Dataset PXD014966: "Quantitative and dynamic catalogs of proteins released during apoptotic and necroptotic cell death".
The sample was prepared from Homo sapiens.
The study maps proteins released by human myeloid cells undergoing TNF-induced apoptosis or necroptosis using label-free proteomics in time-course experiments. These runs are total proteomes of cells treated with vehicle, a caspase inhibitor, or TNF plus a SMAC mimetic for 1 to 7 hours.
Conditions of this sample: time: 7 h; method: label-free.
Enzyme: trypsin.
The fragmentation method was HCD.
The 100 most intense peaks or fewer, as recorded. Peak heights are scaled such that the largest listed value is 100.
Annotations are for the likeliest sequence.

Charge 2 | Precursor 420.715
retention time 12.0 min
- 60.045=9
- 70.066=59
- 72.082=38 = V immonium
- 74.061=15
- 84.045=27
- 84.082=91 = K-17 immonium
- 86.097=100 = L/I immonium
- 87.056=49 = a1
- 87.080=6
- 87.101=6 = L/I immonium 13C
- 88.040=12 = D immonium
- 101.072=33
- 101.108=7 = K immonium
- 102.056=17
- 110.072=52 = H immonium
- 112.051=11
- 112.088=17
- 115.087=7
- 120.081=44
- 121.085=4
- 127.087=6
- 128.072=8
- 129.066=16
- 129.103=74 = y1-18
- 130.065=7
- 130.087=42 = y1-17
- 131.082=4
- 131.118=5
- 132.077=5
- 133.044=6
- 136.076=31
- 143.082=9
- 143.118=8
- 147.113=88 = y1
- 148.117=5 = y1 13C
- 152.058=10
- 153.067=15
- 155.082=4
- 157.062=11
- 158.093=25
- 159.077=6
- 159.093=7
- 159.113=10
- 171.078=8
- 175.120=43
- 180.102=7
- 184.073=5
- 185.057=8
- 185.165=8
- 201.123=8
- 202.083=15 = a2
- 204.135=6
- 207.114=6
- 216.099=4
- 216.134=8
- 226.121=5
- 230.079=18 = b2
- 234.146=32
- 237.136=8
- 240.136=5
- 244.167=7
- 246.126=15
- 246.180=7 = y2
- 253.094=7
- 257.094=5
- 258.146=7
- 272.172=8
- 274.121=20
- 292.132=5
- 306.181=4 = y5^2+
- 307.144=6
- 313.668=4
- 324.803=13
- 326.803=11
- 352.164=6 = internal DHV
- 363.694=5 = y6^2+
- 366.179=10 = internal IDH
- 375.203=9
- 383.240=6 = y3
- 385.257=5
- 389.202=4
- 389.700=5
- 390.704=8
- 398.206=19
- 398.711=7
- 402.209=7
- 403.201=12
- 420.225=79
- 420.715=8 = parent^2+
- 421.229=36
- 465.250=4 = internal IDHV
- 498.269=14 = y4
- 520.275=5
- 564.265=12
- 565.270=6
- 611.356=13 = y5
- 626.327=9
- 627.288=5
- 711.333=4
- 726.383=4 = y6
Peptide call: [Carbamidomethyl]-GDIDHVK
Probability: 85%
Close rivals: anything else (confidence 15%)
Mods: carbamidomethylation on the N-terminus | Explained intensity: 42% | Bond coverage: 6 of 6 | Protein: Leucine-rich PPR motif-containing protein, mitochondrial (LRPPRC, P42704) | Residues: 281-287